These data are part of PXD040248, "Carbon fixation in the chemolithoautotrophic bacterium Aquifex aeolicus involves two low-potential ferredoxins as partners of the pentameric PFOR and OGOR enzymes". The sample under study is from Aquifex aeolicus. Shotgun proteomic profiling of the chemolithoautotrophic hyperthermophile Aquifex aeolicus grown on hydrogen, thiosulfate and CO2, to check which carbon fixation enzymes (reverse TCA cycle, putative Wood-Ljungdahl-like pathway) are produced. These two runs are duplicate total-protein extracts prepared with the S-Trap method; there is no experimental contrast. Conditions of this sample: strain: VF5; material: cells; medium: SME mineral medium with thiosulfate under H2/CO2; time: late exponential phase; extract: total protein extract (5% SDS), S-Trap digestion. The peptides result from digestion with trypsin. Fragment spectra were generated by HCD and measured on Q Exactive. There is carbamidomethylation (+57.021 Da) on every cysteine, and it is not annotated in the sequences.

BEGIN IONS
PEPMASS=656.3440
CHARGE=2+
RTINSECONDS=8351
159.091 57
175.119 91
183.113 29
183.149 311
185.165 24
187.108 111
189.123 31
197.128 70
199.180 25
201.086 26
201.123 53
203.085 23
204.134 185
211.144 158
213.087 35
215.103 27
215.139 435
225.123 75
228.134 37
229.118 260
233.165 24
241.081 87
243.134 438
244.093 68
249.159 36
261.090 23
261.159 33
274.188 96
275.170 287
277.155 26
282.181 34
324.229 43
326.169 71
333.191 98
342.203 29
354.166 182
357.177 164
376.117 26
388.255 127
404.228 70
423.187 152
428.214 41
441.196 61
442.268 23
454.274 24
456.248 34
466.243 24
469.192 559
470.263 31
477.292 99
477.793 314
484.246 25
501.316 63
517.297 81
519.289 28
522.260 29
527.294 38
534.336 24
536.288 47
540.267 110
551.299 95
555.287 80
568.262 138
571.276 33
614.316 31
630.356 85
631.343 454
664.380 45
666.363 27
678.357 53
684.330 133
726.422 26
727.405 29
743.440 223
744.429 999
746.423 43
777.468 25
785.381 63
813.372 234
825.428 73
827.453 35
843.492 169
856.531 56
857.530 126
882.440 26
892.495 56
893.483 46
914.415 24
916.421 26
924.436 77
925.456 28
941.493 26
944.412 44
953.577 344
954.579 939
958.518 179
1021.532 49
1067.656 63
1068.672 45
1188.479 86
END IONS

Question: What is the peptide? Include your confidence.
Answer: (pyro)-QELDVLNEIAGK
Probability: 99%
Not ruled out: none

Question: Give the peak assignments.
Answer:
ion	m/z
y2-NH3+	187.108
y2+	204.134
a2+	213.087
b2+	241.081
y3+	275.170
a3+	326.169
b3+	354.166
internal LNE	357.177
y4+	388.255
internal NEIA	428.214
a4+	441.196
internal VLNE	456.248
b4+	469.192
internal LNEI	470.263
y5+	517.297
a5+	540.267
b5+	568.262
y6-NH3+	614.316
y6+	631.343
y7-NH3+	727.405
y7+	744.429
y8+	843.492
b8+	924.436
y9-NH3+	941.493
y9+	958.518
Likely co-fragmented peptide: REPTAEEMEDLLFAWK/3 at m/z 655.65, with y2+ 333.191, y3+ 404.228, y4+ 551.299, b5+ 555.287, y5+ 664.380, b6+ 684.330, y6+ 777.468, b7+ 813.372, y7+ 892.495, b8+ 944.412, y8+ 1021.532, b10+ 1188.479